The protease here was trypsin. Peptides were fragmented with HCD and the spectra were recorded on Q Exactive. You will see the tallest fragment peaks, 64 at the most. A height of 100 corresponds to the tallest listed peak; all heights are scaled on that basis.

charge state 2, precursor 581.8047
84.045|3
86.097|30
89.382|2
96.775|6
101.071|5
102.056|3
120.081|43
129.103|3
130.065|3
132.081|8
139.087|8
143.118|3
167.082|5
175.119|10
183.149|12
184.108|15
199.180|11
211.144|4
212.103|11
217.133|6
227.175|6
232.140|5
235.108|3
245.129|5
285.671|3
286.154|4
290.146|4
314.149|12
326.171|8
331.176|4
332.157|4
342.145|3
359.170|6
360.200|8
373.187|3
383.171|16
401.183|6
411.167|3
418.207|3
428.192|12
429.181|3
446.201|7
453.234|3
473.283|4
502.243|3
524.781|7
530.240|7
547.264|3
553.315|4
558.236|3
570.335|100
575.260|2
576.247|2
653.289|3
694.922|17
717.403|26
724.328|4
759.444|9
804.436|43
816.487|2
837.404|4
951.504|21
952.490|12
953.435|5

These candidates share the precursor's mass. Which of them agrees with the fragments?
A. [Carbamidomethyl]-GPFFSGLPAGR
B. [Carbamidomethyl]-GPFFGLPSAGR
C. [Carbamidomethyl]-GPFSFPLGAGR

(C)
How many b and y ions match? 9 for A, 7 for B and 13 for C.

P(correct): 85%
Fragment annotation:
mz,ion
86.097,Imm-L/I
120.081,Imm-F
175.119,y1
183.149,internal PL-CO
184.108,a2
211.144,internal PL
212.103,b2
217.133,internal PF-CO
232.140,y2
235.108,internal FS
245.129,internal PF
285.671,y6^2
286.154,y3-NH3
331.176,a3
359.170,b3
360.200,y4
418.207,a4
428.192,b4-H2O
446.201,b4
473.283,y5
524.781,y10^2
570.335,y6
575.260,b5-H2O
717.403,y7
804.436,y8
951.504,y9